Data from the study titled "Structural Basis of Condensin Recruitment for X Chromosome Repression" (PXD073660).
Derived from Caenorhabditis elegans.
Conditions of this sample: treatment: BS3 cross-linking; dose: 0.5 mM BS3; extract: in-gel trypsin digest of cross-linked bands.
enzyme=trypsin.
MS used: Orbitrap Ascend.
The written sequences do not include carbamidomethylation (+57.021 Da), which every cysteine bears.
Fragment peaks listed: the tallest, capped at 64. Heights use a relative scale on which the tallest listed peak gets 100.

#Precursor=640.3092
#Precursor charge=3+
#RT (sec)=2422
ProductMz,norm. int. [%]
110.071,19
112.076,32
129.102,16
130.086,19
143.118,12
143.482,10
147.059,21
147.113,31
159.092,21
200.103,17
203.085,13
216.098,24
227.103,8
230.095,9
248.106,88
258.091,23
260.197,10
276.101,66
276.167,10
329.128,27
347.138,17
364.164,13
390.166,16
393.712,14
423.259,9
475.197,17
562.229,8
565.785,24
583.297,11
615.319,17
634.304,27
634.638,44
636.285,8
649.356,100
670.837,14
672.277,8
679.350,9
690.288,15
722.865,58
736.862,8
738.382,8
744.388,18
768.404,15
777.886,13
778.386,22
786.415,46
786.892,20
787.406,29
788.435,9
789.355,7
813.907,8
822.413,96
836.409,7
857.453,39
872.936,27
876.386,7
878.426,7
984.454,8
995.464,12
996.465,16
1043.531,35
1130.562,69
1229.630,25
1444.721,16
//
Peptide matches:
1) (+43.01)-MTAQSQVSWAHPEYIK	moderate
Precursor neutral mass: 1917.906 Da
Labelled peaks: 649.356 y5, 822.413 y14 2+, 248.106 a2, 1130.562 y9, 276.101 b2, 722.865 y12 2+, 786.415 y6, 634.638 precursor-NH3 3+, 857.453 y7, 1043.531 y8, 147.113 y1, 634.304 precursor-H2O 3+, 329.128 b3-H2O, 872.936 y15 2+, 1229.630 y10, 216.098 internal-QS, 565.785 y9 2+, 258.091 b2-H2O, 778.386 y13-NH3 2+, 147.059 a1, 159.092 imm. W, 786.892 y13 2+, 130.086 y1-NH3, 110.071 imm. H, 475.197 b4, 200.103 internal-AQ, 347.138 b3, 615.319 y10 2+, 390.166 internal-PEY, 129.102 y1-H2O, 1444.721 y12, 768.404 y6-H2O, 690.288 b6, 393.712 y6 2+, 670.837 y11-NH3 2+, 364.164 internal-HPE, 777.886 y13-H2O 2+, 260.197 y2, 423.259 y3, 679.350 y11 2+, 562.229 b5, 813.907 y14-NH3 2+, 227.103 internal-PE, 672.277 b6-H2O, 789.355 b7, 876.386 b8